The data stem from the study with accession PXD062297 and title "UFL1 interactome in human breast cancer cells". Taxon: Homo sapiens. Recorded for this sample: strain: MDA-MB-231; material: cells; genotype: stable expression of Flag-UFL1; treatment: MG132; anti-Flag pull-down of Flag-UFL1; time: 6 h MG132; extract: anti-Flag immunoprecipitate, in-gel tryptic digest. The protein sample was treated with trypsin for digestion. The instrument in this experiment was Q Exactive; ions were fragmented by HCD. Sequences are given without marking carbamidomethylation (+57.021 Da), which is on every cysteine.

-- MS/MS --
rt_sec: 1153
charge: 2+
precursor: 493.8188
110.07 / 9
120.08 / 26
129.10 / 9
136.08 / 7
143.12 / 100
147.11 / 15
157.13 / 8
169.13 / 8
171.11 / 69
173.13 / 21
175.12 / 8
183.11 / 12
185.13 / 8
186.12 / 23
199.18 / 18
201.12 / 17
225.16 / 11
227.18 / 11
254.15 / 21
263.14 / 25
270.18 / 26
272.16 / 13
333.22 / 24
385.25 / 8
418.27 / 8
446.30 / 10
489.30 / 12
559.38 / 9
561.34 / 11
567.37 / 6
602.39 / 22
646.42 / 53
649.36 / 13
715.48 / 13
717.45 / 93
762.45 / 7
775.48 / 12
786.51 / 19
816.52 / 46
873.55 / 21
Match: LSALLALASK
Confidence in the match: secure, 99%
Mods: none
Chemical formula: C45H83N11O13
Monoisotopic mass: 985.6172 Da
Share of listed intensity explained: 25%
Backbone bonds with an ion: 7 of 9
Protein: Large ribosomal subunit protein uL24m (MRPL24, Q96A35)
Species: Homo sapiens
Measured neutral mass: 985.623 Da
Stretches of unproven order: L7-S9
Fragment matches: 129.10 -> y1-18 | 147.11 -> y1 | 173.13 -> a2 | 183.11 -> b2-18 | 201.12 -> b2 | 254.15 -> b3-18 | 272.16 -> b3 | 385.25 -> b4 | 418.27 -> y4 | 489.30 -> y5 | 602.39 -> y6 | 715.48 -> y7 | 786.51 -> y8 | 873.55 -> y9
Probably co-isolated: GLVASLISVK (2+), giving 171.11 -> b2 | 270.18 -> b3 | 333.22 -> y3 | 446.30 -> y4 | 559.38 -> y5 | 646.42 -> y6 | 717.45 -> y7 | 816.52 -> y8